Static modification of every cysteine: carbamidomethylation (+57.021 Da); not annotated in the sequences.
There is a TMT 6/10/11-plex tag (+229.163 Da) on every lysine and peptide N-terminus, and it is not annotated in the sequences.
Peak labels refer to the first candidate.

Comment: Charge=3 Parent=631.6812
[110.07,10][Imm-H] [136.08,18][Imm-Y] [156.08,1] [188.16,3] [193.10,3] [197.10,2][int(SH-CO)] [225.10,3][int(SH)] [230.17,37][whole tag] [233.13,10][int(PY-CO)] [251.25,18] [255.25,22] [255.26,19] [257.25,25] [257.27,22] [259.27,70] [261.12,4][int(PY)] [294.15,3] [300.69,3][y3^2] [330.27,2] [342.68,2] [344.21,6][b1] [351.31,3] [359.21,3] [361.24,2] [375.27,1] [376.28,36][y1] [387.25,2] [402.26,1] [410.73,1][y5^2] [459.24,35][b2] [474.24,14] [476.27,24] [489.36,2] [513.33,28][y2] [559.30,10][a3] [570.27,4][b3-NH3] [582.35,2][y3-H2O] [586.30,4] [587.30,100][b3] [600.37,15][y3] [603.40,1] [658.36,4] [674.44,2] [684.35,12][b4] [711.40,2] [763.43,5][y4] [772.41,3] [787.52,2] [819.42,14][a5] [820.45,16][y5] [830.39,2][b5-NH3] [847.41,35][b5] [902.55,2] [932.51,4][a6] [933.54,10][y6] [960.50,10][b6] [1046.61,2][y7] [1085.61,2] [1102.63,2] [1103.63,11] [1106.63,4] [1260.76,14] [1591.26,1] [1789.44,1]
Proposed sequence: NDQPYILGYSHK - firm, 99%
Mods: only the fixed ones
Error: +1.0 ppm
Explained intensity: 59%
Bonds covered: 11 of 11
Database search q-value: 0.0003
Precursor neutral mass: 1892.022 Da
Order not shown by the fragments: none

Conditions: Sample origin: Mytilus galloprovincialis. The proteins underwent trypsin digestion. Instrument of acquisition: LTQ Orbitrap Elite.